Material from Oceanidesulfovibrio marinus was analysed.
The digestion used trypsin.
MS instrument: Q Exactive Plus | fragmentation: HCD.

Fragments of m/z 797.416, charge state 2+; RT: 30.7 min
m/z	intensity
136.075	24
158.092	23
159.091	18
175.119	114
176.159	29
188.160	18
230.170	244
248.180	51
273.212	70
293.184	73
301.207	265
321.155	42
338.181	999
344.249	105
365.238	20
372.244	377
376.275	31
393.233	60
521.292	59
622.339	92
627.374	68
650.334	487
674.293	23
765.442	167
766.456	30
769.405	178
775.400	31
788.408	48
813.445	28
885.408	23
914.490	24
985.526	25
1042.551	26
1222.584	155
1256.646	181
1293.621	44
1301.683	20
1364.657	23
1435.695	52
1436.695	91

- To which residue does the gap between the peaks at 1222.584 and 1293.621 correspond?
  Gap 71.037: alanine (A), residue mass 71.037.

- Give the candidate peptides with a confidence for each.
  (+229.16)-AAPGTWTAGVDYR - secure

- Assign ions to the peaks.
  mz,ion
338.18,y2
372.24,b2
301.21,b1
230.17,intact tag
1256.65,b11
1222.58,y11
175.12,y1
344.25,a2
273.21,a1
788.41,parent-H2O²⁺
1293.62,y12
321.16,y2-NH3
813.45,b6
1042.55,b9
985.53,b8
136.08,imm. Y
914.49,b7
158.09,y1-NH3
159.09,imm. W

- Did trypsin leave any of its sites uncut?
  None were missed.

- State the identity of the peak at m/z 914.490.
  m/z: 914.490 | Ion: b7 | Description: the first 7 residues (AAPGTWT), charge 1+

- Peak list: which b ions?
  b1, b2, b6, b7, b8, b9 and b11.